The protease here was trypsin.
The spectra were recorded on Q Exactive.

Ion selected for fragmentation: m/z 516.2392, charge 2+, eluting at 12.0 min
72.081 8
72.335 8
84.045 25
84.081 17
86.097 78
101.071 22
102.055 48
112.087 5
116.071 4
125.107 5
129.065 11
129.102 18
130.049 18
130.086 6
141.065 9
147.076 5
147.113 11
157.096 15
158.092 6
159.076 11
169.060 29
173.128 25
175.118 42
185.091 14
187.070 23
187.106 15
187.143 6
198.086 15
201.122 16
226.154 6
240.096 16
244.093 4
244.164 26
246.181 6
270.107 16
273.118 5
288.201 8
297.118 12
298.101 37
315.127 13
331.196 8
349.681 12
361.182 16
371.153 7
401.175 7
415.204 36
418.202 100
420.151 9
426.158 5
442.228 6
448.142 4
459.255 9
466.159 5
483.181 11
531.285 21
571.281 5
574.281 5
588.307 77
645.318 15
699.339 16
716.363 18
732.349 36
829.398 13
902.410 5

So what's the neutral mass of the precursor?
Applying (m/z − 1.00728) × 2 yields 1030.464 Da.

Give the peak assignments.
175.118 is y1; 361.182 is y3; 418.202 is y4; 531.285 is y5; 588.307 is y6; 716.363 is y7; 187.070 is b2; 158.092 is y1-NH3; 401.175 is y4-NH3; 571.281 is y6-NH3; 699.339 is y7-NH3; 349.681 is y7-H2O++; 169.060 is b2-H2O; 298.101 is b3-H2O; 426.158 is b4-H2O; 483.181 is b5-H2O; 102.055 is a1; 159.076 is a2; 244.093 is internal-GGE; 297.118 is internal-GEQ-H2O; 315.127 is internal-GEQ; 84.045 is imm(E-H2O); 86.097 is imm(L/I); 101.071 is imm(Q); 112.087 is imm(R-NH3)

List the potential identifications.
EGEQGLGGER (prob. 99%)
Likely interfering peptide: LSPSADQSPK/2 at m/z 515.26, with 147.113 is y1; 201.122 is b2; 244.164 is y2; 331.196 is y3; 459.255 is y4; 574.281 is y5; 645.318 is y6; 732.349 is y7; 829.398 is y8